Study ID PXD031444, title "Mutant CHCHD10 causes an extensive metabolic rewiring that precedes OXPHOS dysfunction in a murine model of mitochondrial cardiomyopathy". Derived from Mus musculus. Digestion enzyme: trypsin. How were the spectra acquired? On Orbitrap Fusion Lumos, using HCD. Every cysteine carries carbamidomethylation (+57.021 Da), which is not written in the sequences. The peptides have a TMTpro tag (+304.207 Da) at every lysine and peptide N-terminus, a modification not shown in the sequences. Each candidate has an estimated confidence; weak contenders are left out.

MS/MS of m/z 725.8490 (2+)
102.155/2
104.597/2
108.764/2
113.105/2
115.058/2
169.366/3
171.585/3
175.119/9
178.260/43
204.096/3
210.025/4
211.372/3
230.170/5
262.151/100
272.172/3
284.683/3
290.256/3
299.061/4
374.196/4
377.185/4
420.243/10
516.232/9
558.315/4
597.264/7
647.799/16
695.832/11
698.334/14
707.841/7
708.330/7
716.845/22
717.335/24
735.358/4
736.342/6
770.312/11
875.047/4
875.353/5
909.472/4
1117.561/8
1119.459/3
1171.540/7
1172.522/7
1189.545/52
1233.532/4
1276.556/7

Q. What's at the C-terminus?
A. Arginine [R].

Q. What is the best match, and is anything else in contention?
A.
* DYDRGYDSR	confident

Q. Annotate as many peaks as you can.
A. y1 175.119; y2 262.151; y5 597.264; y8++ 516.232; b1 420.243; b3 698.334; b7 1189.545; y6-H2O 735.358; y6-NH3 736.342; b7-H2O 1171.540; b7-NH3 1172.522; precursor-H2O++ 716.845; precursor-NH3++ 717.335

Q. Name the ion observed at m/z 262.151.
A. The ion observed at m/z 262.151 is y2. It represents the last 2 residues (SR), charge 1+.